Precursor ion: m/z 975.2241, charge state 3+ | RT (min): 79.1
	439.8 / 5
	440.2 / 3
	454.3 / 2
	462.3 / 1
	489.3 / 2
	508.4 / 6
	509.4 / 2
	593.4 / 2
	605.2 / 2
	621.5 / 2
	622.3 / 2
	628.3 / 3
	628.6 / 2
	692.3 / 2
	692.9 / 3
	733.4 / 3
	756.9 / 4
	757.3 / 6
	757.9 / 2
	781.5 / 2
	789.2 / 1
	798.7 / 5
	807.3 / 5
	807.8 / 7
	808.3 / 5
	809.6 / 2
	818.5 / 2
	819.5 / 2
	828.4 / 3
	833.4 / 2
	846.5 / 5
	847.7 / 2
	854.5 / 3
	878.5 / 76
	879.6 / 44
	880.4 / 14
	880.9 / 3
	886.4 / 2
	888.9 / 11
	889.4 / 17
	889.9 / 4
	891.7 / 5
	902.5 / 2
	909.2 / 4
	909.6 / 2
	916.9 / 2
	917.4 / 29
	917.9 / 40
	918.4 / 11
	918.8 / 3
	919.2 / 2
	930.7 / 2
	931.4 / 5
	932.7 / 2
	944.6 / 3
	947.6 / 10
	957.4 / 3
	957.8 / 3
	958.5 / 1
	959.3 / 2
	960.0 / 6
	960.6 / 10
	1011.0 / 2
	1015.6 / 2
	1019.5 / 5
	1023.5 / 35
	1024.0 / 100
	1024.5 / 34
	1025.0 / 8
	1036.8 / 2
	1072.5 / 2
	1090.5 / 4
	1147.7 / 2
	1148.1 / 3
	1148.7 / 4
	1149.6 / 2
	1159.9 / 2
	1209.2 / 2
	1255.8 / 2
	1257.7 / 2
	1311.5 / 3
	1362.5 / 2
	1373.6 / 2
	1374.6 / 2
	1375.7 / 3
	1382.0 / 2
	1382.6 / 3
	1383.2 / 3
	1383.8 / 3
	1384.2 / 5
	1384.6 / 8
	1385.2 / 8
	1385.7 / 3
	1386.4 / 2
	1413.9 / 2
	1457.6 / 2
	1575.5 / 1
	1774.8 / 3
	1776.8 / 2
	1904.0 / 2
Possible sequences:
1. [TMTpro]-K[TMTpro]GINYAQETYGIVPC[Carbamidomethyl]LGK[TMTpro] (confidence 0.99)
Formula: C114[13C]21H218N26[15N]6O36S
Precursor mass error: +1.6 ppm
Backbone bonds with an ion: 7 of 17
Protein match: Serine protease (KY5_5125, A0A291QFA6)
Residues whose order the peaks leave open: K1-A6, Q7-E8, T9-Y10, I12-V13, C15-L16, G17-K18
Annotated peaks: 439.8: y5++, 508.4: y2+, 509.4: y2+ 13C, 756.9: b8++, 781.5: y4+, 878.5: y5+, 889.4: b10++, 917.9: b11++, 960.6: y6-NH3+, 1024.0: b13++, 1147.7: y8+, 1255.8: b6+

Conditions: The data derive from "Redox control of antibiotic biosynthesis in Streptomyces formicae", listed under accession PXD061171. The biological material was derived from Streptomyces formicae. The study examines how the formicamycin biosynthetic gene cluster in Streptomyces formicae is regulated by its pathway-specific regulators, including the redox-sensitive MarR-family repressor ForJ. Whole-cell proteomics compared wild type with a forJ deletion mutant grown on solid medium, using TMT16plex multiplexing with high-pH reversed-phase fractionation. Recorded for this sample: material: whole-cell biomass; medium: SFM agar; time: 5 days growth. Digest: trypsin. The mass spectrometer used was Orbitrap Eclipse, with CID as the fragmentation method. Fragment m/z values are accurate only to about 0.5.